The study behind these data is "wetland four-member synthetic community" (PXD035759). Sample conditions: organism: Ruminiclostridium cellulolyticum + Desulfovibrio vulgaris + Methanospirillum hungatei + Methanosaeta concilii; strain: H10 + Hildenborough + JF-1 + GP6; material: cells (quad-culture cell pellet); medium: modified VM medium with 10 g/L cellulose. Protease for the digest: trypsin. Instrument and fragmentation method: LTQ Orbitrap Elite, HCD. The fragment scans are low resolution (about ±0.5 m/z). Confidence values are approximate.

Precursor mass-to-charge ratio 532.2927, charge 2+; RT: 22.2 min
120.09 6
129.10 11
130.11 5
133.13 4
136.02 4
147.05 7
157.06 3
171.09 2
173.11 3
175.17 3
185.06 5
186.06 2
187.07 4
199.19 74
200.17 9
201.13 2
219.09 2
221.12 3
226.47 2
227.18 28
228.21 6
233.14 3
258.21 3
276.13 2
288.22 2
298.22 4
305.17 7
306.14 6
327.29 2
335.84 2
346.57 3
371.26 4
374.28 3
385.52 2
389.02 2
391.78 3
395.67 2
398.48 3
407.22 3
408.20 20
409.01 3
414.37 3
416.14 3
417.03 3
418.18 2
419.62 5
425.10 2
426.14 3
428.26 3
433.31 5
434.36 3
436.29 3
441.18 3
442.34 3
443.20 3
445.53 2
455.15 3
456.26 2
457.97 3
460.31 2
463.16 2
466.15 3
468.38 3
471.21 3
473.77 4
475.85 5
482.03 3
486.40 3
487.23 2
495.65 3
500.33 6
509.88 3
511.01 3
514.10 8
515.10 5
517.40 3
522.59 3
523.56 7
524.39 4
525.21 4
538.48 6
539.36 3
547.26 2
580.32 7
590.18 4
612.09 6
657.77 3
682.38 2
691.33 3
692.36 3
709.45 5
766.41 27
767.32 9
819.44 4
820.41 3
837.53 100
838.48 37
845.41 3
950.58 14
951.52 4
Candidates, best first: {"LLAGEFQGTK": "99%"}
Mods: none
Elemental formula: C48H78N12O15
Precursor error: -0.1 ppm
Intensity explained: 55%
Order taken from the database: G8-T9
Ions assigned:
- 120.09: imm F
- 129.10: y_1-H2O
- 147.05: y_1
- 199.19: a_2
- 227.18: b_2
- 288.22: y_3-NH3
- 298.22: b_3
- 305.17: y_3
- 327.29: a_4
- 433.31: y_4
- 580.32: y_5
- 691.33: y_6-H2O
- 709.45: y_6
- 766.41: y_7
- 767.32: y_7 13C
- 819.44: y_8-H2O
- 837.53: y_8
- 838.48: y_8 13C
- 950.58: y_9
- 951.52: y_9 13C